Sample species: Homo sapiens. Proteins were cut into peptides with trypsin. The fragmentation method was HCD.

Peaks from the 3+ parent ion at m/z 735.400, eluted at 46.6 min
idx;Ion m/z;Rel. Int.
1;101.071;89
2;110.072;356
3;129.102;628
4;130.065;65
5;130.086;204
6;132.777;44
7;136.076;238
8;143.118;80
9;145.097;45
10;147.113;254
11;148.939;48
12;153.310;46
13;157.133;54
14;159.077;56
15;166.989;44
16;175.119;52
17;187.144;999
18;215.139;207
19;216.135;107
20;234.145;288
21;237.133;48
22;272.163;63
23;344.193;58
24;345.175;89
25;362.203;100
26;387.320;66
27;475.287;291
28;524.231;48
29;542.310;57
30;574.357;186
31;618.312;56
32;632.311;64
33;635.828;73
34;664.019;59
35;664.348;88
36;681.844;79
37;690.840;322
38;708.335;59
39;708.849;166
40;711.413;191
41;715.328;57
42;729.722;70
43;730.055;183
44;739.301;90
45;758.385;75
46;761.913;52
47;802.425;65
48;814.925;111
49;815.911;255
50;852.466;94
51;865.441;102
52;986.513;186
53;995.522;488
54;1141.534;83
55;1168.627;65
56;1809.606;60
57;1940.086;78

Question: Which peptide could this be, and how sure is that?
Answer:
1. TLGTQHRELESQLHVLQSK	99%

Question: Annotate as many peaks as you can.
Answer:
y1	147.113
y2	234.145
y3	362.203
y4	475.287
y5	574.357
y6	711.413
y10	1168.627
y14^2	852.466
y17^2	995.522
y17^3	664.019
b2	215.139
b3	272.163
b12^2	690.840
b14^2	815.911
b15^2	865.441
y1-18	129.102
y1-17	130.086
y2-18	216.135
y3-18	344.193
y3-17	345.175
y17-18^2	986.513
b11-17^2	618.312
b12-18^2	681.844
a2	187.144
prec-17^3	729.722
internal GT	159.077
internal HV	237.133
imm Q	101.071
imm H	110.072
y17^3 iso1	664.348